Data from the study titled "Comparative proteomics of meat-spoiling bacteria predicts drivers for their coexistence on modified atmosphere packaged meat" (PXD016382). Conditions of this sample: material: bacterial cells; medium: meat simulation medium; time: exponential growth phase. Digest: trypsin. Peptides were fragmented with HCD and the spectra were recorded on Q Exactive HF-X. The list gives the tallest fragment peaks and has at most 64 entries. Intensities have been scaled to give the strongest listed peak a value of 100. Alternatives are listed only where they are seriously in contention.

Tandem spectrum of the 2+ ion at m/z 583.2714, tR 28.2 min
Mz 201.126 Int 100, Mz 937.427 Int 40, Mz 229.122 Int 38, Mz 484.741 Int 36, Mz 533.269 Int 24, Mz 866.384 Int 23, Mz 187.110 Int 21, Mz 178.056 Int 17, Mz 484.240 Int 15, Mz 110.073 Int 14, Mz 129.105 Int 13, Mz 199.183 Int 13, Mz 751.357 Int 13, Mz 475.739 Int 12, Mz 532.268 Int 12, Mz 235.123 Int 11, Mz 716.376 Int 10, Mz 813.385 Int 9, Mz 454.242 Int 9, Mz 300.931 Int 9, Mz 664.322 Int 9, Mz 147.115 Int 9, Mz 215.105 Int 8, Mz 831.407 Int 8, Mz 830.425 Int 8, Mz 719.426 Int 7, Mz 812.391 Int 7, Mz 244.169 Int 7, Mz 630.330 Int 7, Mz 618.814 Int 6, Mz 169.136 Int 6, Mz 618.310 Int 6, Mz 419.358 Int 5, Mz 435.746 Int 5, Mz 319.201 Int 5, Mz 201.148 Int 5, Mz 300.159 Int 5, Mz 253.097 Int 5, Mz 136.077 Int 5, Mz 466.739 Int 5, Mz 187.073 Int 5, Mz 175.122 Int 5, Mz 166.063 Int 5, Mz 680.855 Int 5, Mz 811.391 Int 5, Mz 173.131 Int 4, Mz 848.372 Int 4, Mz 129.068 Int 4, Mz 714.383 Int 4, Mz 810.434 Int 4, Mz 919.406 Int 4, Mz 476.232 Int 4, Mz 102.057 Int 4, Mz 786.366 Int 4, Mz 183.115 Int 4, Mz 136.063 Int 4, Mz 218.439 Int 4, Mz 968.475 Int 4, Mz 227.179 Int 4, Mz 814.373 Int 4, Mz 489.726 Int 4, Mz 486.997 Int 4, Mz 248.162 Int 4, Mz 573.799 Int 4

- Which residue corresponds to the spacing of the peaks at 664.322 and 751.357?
  The residue matching the gap of 87.035 is serine (S), residue mass 87.032.

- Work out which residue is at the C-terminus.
  Lysine, written K.

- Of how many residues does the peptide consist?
  It has 11 residues.

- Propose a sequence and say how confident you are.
  #1 DLADSSEEATK - 0.99

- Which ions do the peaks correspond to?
  102.057 immonium E, 129.105 y1-H2O, 147.115 y1, 201.126 a2, 229.122 b2, 248.162 y2, 300.159 b3, 319.201 y3, 664.322 y6, 751.357 y7, 848.372 y8-H2O, 866.384 y8, 919.406 y9-H2O, 937.427 y9

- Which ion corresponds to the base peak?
  The identity of the m/z 201.126 peak is a2: the first 2 residues (DL), charge 1+, minus CO.

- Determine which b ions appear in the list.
  b2 and b3.

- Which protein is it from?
  Glucose-6-phosphate 1-dehydrogenase (zwf, A0A2R8A1H6, Carnobacterium divergens), residues 65 to 75.

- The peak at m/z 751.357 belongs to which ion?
  Identity of m/z 751.357: y7 - the last 7 residues (SSEEATK), charge 1+.